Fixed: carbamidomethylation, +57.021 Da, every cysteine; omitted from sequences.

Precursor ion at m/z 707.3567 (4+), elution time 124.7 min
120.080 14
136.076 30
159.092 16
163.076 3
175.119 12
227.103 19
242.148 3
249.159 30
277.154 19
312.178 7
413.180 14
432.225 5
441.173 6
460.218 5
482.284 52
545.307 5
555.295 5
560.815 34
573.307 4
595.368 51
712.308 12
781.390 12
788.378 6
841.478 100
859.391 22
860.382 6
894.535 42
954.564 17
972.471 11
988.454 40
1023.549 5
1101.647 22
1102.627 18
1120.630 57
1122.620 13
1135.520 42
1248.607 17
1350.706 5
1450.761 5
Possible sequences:
- YLVGSHMAEFLQTGGDPEWLLGLHR: confident, 99%
PTMs: none
Molecular formula: C129H192N34O36S
Precursor mass error: +0.6 ppm
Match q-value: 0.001
Protein: Sestrin-2 (SESN2, P58004)
Location: 127-151
Observed mass: 2825.398 Da
Cleavage: one end was not made by the enzyme
Order taken from the database: Y1-L2, V3-M7, A8-E9, T13-D16, P17-E18, W19-L20, G22-L23
Peak annotations: 120.080 = imm. F; 136.076 = imm. Y; 159.092 = imm. W; 175.119 = y1; 227.103 = internal PE; 242.148 = internal LQ; 249.159 = a2; 277.154 = b2; 312.178 = y2; 413.180 = internal PEW; 482.284 = y4; 560.815 = y9++; 595.368 = y5; 781.390 = y14-NH3++; 788.378 = b7; 894.535 = y7; 988.454 = b9; 1102.627 = y9-H2O; 1120.630 = y9; 1135.520 = b10; 1248.607 = b11; 1450.761 = y13

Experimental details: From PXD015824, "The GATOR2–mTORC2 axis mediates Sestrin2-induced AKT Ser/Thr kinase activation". Material from Homo sapiens was analysed. Recorded for this sample: strain: HepG2; material: cell lysate; extract: anti-Flag pull-down; time: 24 h after adenovirus. Digestion protease: trypsin. Instrument and fragmentation method: Orbitrap Fusion, HCD.